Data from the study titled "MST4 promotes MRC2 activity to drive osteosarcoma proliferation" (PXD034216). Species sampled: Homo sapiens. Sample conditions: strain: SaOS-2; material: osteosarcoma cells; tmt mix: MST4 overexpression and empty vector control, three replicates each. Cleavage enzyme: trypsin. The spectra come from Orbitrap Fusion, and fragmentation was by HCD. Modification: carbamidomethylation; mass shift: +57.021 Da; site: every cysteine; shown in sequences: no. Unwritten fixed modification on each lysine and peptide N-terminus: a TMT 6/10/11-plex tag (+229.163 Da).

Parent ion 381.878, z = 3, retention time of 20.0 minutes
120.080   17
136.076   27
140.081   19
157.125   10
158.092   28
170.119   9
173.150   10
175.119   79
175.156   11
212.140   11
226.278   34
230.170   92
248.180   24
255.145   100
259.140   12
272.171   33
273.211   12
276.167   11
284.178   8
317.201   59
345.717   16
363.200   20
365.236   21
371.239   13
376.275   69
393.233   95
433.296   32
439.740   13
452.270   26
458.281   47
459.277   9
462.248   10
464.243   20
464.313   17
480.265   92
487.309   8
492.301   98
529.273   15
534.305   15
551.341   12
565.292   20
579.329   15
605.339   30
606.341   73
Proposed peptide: SYVTTSTR (0.99)
Modified residues: only the fixed ones
Calculated mass: 1142.6134 Da
Share of listed intensity explained: 38%
Precursor neutral mass: 1142.612 Da
Assigned peaks:
136.076,Imm-Y
158.092,y1-NH3
175.119,y1
230.170,tag ion
259.140,y2-NH3
276.167,y2
317.201,b1
363.200,y3
452.270,a2
462.248,b2-H2O
464.243,y4
480.265,b2
551.341,a3
565.292,y5
579.329,b3